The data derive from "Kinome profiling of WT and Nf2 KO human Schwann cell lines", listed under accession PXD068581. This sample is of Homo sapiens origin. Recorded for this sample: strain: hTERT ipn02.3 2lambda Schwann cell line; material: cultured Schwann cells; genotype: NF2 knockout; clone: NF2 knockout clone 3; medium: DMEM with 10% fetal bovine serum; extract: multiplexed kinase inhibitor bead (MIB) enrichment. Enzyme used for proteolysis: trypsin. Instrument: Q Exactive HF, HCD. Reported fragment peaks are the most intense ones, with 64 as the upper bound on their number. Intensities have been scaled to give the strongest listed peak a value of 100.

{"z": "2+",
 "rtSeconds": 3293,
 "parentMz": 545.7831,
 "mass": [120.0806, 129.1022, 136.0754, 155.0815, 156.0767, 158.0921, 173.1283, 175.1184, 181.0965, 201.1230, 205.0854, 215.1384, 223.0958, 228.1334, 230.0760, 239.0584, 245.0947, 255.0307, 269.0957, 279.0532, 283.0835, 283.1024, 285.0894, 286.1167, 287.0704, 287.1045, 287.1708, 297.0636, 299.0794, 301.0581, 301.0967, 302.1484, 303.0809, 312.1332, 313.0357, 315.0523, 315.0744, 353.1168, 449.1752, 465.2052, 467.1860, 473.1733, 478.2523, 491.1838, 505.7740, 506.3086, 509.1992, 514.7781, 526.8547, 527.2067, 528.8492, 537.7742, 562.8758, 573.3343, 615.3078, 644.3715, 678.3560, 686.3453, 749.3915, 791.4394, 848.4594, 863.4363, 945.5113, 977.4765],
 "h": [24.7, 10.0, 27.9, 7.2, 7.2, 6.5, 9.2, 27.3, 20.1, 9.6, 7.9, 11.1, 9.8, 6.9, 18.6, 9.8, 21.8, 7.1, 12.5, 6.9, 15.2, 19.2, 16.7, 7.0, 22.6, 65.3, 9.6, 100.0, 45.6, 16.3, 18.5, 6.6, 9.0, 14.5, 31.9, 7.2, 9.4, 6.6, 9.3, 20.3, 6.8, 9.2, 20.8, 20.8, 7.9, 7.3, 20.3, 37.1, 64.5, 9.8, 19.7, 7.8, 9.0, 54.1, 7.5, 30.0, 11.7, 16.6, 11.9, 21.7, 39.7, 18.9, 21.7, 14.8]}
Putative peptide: INNAENLFR
Match confidence: strong
Not ruled out: nothing close
Chemical formula: C47H75N15O15 | Precursor mass error: -4.6 ppm | Share of listed intensity explained: 10% | Protein match: DNA-dependent protein kinase catalytic subunit (PRKDC, P78527) | Residues: 190-198 | Organism: Homo sapiens
Peak labels: 120.0806 imm F | 158.0921 y1-NH3 | 175.1184 y1 | 228.1334 b2 | 678.3560 y5 | 749.3915 y6 | 863.4363 y7 | 977.4765 y8